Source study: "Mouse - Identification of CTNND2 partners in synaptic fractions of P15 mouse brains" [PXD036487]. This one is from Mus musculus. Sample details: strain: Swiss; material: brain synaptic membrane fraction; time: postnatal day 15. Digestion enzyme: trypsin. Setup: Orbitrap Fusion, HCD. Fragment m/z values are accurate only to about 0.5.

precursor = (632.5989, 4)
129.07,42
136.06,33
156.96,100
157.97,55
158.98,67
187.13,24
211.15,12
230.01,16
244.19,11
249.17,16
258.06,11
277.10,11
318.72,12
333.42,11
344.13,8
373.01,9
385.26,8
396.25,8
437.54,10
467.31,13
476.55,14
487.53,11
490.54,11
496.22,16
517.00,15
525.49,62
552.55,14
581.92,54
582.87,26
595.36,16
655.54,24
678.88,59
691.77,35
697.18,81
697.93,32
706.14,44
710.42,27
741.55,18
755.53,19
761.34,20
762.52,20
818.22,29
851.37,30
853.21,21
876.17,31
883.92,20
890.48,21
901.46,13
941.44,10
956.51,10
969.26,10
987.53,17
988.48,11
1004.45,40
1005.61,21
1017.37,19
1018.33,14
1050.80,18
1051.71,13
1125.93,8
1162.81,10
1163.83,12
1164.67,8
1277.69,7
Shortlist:
#1 KTPARTIPLALFTINEEDELQK (99%)
Modifications: none
Elemental formula: C113H187N29O36
Calculated mass: 2526.3694 Da
Precursor mass error: -1.1 ppm
Explained intensity: 34%
Protein match: Microtubule-associated protein 7 (Map7, A0A1L1SUN4)
Protein's organism: Mus musculus
Precursor neutral mass: 2526.366 Da
Assignments:
129.07,42 (y1-H2O)
136.06,33 (n/a)
156.96,100 (n/a)
157.97,55 (n/a)
158.98,67 (n/a)
187.13,24 (n/a)
211.15,12 (n/a)
230.01,16 (b2)
244.19,11 (n/a)
249.17,16 (n/a)
258.06,11 (n/a)
277.10,11 (n/a)
318.72,12 (n/a)
333.42,11 (n/a)
344.13,8 (n/a)
373.01,9 (n/a)
385.26,8 (n/a)
396.25,8 (n/a)
437.54,10 (b12 3+)
467.31,13 (n/a)
476.55,14 (n/a)
487.53,11 (n/a)
490.54,11 (n/a)
496.22,16 (n/a)
517.00,15 (n/a)
525.49,62 (b10 2+)
552.55,14 (n/a)
581.92,54 (b11 2+)
582.87,26 (n/a)
595.36,16 (n/a)
655.54,24 (b6 or b12 2+)
678.88,59 (n/a)
691.77,35 (n/a)
697.18,81 (b13-H2O 2+)
697.93,32 (n/a)
706.14,44 (b13 2+)
710.42,27 (n/a)
741.55,18 (n/a)
755.53,19 (n/a)
761.34,20 (y6)
762.52,20 (b14 2+)
818.22,29 (n/a)
851.37,30 (n/a)
853.21,21 (n/a)
876.17,31 (n/a)
883.92,20 (b16 2+)
890.48,21 (y7)
901.46,13 (n/a)
941.44,10 (n/a)
956.51,10 (n/a)
969.26,10 (n/a)
987.53,17 (y17 2+ or y8-NH3)
988.48,11 (n/a)
1004.45,40 (y8)
1005.61,21 (y8 isotope)
1017.37,19 (n/a)
1018.33,14 (n/a)
1050.80,18 (n/a)
1051.71,13 (n/a)
1125.93,8 (n/a)
1162.81,10 (b11)
1163.83,12 (n/a)
1164.67,8 (n/a)
1277.69,7 (n/a)